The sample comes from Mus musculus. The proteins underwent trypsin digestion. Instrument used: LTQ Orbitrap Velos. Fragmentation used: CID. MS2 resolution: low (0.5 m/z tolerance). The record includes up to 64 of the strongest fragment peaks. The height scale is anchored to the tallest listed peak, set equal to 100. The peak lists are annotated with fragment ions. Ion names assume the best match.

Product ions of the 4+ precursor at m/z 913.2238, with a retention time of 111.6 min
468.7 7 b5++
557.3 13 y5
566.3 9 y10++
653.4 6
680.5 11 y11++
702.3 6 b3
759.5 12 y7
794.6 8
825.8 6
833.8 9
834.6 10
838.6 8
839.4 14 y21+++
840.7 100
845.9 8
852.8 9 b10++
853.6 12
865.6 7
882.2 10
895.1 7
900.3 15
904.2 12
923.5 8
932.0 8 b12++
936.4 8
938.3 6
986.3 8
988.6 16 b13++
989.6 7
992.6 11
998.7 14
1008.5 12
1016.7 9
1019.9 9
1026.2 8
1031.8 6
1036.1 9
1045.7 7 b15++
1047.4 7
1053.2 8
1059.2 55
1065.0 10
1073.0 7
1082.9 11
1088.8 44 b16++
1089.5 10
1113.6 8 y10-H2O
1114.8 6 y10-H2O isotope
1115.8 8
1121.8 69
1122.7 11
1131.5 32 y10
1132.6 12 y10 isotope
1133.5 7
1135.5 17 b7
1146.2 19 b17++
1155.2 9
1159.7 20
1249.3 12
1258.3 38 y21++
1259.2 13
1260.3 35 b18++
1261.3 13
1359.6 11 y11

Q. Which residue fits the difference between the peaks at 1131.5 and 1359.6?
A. The residue mass of cysteine (C) with N-ethylmaleimide is 228.1, which matches the gap of 228.1.

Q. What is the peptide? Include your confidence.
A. (tmt)-C(nem)PFYAAQPDK(tmt)GTLGGSNC(nem)PFQTTVAVLR
Chance of being right: 0.99

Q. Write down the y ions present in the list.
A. y5, y7, y10, y11 and y21.

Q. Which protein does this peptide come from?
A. Heme oxygenase 2 (Hmox2, O70252), residues 264 to 291.